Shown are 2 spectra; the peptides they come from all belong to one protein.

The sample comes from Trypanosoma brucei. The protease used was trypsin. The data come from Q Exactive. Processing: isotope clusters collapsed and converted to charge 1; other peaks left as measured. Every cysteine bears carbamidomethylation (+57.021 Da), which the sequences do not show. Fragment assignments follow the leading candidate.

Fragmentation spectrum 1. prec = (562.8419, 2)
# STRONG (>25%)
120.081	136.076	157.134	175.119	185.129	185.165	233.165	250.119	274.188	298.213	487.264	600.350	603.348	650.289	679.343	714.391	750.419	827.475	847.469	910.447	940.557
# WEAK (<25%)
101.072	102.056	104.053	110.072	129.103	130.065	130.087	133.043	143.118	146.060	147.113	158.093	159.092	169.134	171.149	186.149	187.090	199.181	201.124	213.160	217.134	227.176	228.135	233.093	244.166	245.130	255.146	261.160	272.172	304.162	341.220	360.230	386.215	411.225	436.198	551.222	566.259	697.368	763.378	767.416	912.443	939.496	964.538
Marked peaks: y1 (175.119); y2 (272.172); y3 (386.215); y4 (487.264); y5 (600.350); y6 (714.391); y7 (827.475); y8 (940.557); b2 (185.129); b3 (298.213); y1-NH3 (158.093); y2-NH3 (255.146); y6-NH3 (697.368); a2 (157.134); int. LLN (341.220)
Candidate sequences:
- LALLNITNPR	high

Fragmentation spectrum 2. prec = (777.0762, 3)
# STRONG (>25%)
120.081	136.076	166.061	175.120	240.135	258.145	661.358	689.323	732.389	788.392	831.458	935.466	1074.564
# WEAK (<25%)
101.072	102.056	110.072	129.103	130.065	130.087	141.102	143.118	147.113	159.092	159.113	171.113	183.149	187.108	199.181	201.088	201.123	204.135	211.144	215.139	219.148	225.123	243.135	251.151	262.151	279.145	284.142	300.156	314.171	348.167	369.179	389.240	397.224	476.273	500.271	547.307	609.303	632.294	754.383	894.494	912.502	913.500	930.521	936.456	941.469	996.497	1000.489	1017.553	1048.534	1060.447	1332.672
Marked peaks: y1 (147.113); y3 (389.240); y4 (476.273); y5 (547.307); y6 (661.358); y7 (732.389); y8 (831.458); y9 (930.521); y10 (1017.553); y11 (1074.564); b3 (258.145); b5 (500.271); b9 (912.502); y1-H2O (129.103); y1-NH3 (130.087); y2-NH3++ (130.065); y9-NH3 (913.500); b3-H2O (240.135); b9-H2O (894.494); int. EAV (300.156); int. LEA (314.171); immonium E (102.056)
Candidate sequences:
- GSLLELEAVDDLGSVVANASIEK	high

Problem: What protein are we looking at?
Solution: Coatomer subunit beta (Q9NFU6).

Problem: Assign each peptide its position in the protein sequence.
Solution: LALLNITNPR (626-635), GSLLELEAVDDLGSVVANASIEK (706-728).

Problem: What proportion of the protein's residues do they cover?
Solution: 33 of 982 residues covered (3%).